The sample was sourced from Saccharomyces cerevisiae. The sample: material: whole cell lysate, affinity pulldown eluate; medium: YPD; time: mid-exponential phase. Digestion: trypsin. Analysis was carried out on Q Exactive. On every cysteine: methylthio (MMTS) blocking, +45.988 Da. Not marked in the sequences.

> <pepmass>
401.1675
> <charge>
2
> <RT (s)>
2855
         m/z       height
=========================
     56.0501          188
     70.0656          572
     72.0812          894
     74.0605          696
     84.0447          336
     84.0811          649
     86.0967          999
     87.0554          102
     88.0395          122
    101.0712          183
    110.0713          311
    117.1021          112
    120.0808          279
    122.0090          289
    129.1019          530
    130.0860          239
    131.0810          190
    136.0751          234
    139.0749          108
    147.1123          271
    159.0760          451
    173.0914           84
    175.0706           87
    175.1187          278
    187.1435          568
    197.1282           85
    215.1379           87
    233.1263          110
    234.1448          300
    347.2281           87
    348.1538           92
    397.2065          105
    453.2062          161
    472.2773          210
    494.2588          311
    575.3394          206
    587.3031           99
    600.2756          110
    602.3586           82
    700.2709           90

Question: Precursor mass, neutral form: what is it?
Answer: The value is 800.320 Da, the product of (m/z − 1.00728) and 2.

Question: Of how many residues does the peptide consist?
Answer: A total of 7 residues.

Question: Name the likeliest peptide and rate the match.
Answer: TGCPYSK - 99%

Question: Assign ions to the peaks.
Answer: 74.0605 [a1], 84.0811 [imm(K-NH3)], 70.0656 [imm(P)], 129.1019 [y1-H2O], 159.0760 [b2], 494.2588 [y4], 234.1448 [y2], 147.1123 [y1], 130.0860 [y1-NH3], 136.0751 [imm(Y)], 131.0810 [a2], 397.2065 [y3], 348.1538 [internal PYS], 700.2709 [y6]